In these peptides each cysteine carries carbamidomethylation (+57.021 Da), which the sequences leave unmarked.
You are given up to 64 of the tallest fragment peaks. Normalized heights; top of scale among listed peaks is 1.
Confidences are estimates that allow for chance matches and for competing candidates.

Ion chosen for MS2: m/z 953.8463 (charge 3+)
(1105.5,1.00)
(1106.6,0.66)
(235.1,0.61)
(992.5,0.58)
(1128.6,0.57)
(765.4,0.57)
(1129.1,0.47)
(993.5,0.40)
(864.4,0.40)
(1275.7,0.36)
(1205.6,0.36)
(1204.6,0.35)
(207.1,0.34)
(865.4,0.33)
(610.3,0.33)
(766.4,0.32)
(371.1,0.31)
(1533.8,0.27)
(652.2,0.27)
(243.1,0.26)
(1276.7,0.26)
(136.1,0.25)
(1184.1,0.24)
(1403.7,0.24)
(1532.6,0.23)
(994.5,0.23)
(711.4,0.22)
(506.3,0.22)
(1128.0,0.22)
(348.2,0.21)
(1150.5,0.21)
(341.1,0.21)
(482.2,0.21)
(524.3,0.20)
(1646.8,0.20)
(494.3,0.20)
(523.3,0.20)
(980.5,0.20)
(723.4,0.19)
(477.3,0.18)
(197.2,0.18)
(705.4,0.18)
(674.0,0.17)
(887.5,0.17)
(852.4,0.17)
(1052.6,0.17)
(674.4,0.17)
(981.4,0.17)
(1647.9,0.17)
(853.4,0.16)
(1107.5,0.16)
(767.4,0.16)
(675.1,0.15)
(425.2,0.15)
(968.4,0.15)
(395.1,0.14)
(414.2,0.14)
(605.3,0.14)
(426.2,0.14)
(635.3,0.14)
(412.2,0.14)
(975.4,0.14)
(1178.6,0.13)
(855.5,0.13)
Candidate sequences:
#1 YALEQPVVADKIEQAVLQVLEQGYR, almost certain, 99%
Monoisotopic mass: 2858.5178 Da
Error: -0.3 ppm
Intensity explained: 56%
Bond coverage: 17 of 24
Protein match: 3-isopropylmalate dehydrogenase (leuB, Q10WI3)
Location: 309-333
Protein's organism: Trichodesmium erythraeum
Fragment assignments:
1105.5 → y9
1106.6 → y9 M+1
235.1 → b2
992.5 → y8
1128.6 → y20++
765.4 → y6
993.5 → y8 M+1
864.4 → y7
1275.7 → y11
1204.6 → y10
207.1 → a2
766.4 → y6 M+1
1533.8 → y13 M+1
652.2 → y5
1276.7 → y11 M+1
136.1 → imm(Y)
1403.7 → y12
1532.6 → y13
506.3 → y4-NH3
348.2 → b3
523.3 → y4
980.5 → y17++
477.3 → b4
887.5 → y15++
395.1 → y3
605.3 → b5
635.3 → y5-NH3
975.4 → y8-NH3

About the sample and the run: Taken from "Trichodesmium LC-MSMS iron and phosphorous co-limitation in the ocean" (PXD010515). This sample is of Trichodesmium erythraeum IMS101 origin. Proteins were digested with trypsin. The measurements were made on Orbitrap Fusion. MS2 resolution: low (0.5 m/z tolerance).